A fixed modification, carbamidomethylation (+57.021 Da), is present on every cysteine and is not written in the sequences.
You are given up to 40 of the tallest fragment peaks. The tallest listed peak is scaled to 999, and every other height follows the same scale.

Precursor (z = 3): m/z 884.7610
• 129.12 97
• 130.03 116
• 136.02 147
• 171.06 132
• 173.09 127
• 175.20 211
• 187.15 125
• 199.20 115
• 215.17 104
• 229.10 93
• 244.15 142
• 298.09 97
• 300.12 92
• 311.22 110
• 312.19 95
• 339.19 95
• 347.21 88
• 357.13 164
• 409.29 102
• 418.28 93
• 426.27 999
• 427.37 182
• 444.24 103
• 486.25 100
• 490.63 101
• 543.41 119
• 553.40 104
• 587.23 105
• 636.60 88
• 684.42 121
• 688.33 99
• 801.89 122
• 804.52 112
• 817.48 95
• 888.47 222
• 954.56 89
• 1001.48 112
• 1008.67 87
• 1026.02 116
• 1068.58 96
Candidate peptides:
  ENLLTIMGPSDM[Oxidation]FGELSIFDPGPR - 55%
  ENLLTIM[Oxidation]GPSDMFGELSIFDPGPR - 35%
Organism: Mycolicibacterium smegmatis
Precursor neutral mass: 2651.261 Da
Marked peaks (best match):
175.20 y1
426.27 y4
688.33 y6
888.47 y8
1001.48 y9
244.15 b2
357.13 b3
684.42 b6
311.22 y3-H2O
409.29 y4-NH3
339.19 b3-H2O
553.40 b5-H2O
817.48 b15-H2O^2+
427.37 y4 isotope

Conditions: The biological material was derived from Mycolicibacterium smegmatis. The sample: material: whole cells; medium: Middlebrook 7H9; time: mid-exponential phase (OD600 0.8); genotype: wild type. The proteins had been digested by trypsin. Tandem mass spectra were obtained on Orbitrap Fusion. Fragment masses are of low resolution, good to about 0.5 m/z.